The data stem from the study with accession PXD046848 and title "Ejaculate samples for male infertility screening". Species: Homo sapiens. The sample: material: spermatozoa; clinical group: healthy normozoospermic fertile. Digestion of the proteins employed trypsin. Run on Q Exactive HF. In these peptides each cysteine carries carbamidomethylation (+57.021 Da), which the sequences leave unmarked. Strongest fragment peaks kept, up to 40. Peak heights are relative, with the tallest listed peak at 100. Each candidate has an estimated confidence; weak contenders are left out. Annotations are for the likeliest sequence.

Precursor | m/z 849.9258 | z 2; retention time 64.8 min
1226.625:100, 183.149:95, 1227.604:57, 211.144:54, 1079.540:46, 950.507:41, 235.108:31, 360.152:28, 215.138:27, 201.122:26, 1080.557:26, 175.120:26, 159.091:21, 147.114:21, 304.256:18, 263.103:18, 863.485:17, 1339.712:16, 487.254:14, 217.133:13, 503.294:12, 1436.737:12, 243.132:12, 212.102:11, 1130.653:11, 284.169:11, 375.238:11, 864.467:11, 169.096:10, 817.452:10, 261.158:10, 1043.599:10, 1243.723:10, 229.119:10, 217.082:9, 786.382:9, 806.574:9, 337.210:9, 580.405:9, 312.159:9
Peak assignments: 175.120 y1 +R; 375.238 y3 +VT; 503.294 y4 +Q; 863.485 y7 +NFV; 950.507 y8 +S; 1079.540 y9 +E; 1226.625 y10 +F; 1339.712 y11 +I; 1436.737 y12 +P; 263.103 b2 +DF; 360.152 b3 +P; 235.108 a2; 487.254 internal PIFE
Peptide candidates: {"DFPIFESNFVQVTR": "99%"}
Modifications: none; Chemical formula: C79H115N19O23; Calculated mass: 1697.8413 Da; Error: -2.5 ppm; Share of listed intensity explained: 41%; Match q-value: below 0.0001; Protein match: Isoform 2 of Golgi-associated RAB2 interactor protein 5A (GARIN5A, Q6IPT2-2); Residues: 110-123; Organism: Homo sapiens; Measured neutral mass: 1697.837 Da; Order taken from the database: D1-F2, N8-V10, V12-T13